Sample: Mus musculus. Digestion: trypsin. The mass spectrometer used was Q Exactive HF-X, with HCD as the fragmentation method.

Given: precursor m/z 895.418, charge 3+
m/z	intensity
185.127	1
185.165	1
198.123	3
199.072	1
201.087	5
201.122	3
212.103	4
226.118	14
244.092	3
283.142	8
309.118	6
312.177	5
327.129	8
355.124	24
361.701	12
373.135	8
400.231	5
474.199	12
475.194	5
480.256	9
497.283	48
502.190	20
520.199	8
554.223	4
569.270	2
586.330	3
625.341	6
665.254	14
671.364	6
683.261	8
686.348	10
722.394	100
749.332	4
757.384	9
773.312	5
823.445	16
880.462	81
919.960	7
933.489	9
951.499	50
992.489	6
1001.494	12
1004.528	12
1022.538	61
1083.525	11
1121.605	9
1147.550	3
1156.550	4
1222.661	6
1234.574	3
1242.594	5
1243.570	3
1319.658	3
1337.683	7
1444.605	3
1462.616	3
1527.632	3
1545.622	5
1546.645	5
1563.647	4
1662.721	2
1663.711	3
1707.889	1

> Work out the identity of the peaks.
400.231 y3, 497.283 y4, 625.341 y5, 722.394 y6, 361.701 y6++, 823.445 y7, 880.462 y8, 951.499 y9, 1022.538 y10, 1121.605 y11, 1222.661 y12, 1337.683 y13, 1707.889 y17, 919.960 y18++, 1001.494 y19++, 1156.550 y21++, 1242.594 y23++, 201.087 b2, 373.135 b4, 520.199 b5, 683.261 b6, 1563.647 b14, 1662.721 b15, 480.256 y4-NH3, 933.489 y9-H2O, 1004.528 y10-H2O, 1319.658 y13-H2O, 992.489 y19-H2O++, 1147.550 y21-H2O++, 355.124 b4-H2O, 502.190 b5-H2O, 665.254 b6-H2O, 1545.622 b14-H2O, 773.312 b14-H2O++, 198.123 PQ-CO internal, 201.122 TV internal, 226.118 PQ internal, 244.092 AGD internal, 474.199 FYY internal, 1663.711 b15 iso1

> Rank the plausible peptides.
1. EAGDFYYMAGNKDTVAAGTPQPPQR [high]

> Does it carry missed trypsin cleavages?
Missed after K12; count 1.

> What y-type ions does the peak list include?
y3, y4, y5, y6, y7, y8, y9, y10, y11, y12, y13, y17, y18, y19, y21 and y23.